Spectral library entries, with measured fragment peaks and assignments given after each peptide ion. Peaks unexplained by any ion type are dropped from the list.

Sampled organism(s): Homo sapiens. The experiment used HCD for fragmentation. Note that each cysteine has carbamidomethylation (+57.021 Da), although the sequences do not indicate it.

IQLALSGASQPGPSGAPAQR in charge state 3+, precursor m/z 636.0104
127.087 (24) "PG-CO internal"
155.081 (74) "PG internal"
157.097 (32) "PS-CO internal"
175.119 (85) "y1"
185.092 (23) "PS internal"
185.128 (33) "LA internal"
198.087 (33) "SQ-H2O internal"
201.123 (28) "LS internal"
216.099 (146) "SQ internal"
225.122 (42) "b2-NH3"
242.150 (219) "b2"
298.214 (25) "LAL internal"
313.187 (41) "QLA internal"
339.166 (30) "PGPS internal"
355.234 (114) "b3"
392.209 (404) "y8^2"
426.272 (136) "b4"
454.246 (32) "y4-NH3"
467.223 (29) "PGPSGA internal"
469.247 (933) "y10^2"
471.269 (312) "y4"
539.359 (81) "b5"
542.303 (32) "y5"
599.327 (229) "y6"
683.412 (84) "b7"
686.362 (225) "y7"
754.445 (112) "b8"
783.409 (430) "y8"
840.434 (264) "y9"
937.487 (999) "y10"
Reliability: 99%

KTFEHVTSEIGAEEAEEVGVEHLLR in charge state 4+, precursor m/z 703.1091
110.072 (88) "imm H"
120.081 (163) "imm F"
129.066 (61) "GA internal"
173.093 (60) "AE-CO internal"
173.129 (73) "VT-CO internal"
175.120 (179) "y1"
201.088 (152) "AE internal"
201.124 (74) "VT internal"
217.083 (50) "SE internal"
241.083 (140) "EE-H2O internal"
258.110 (65) "GAE internal"
259.093 (175) "EE internal"
288.204 (116) "y2"
312.120 (101) "AEE-H2O internal"
322.165 (53) "b5^2"
330.131 (151) "AEE internal"
401.287 (114) "y3"
412.244 (108) "y7^2"
461.779 (69) "y8^2"
521.256 (75) "b9-H2O^2"
521.754 (87) "b9-NH3^2"
530.263 (155) "b9^2"
538.349 (315) "y4"
586.799 (54) "b10^2"
615.313 (73) "b11^2"
626.343 (71) "y11^2"
643.323 (205) "b5"
649.375 (56) "y5-H2O"
667.393 (326) "y5"
690.864 (53) "y12^2"
715.348 (72) "b13^2"
742.392 (122) "b6"
766.466 (126) "y6"
819.411 (122) "y15^2"
823.482 (999) "y7"
843.442 (56) "b7"
922.551 (360) "y8"
1041.510 (56) "b9-H2O"
1051.593 (222) "y9"
1059.513 (160) "b9"
1172.604 (52) "b10"
1180.635 (139) "y10"
1251.681 (106) "y11"
Reliability: 99%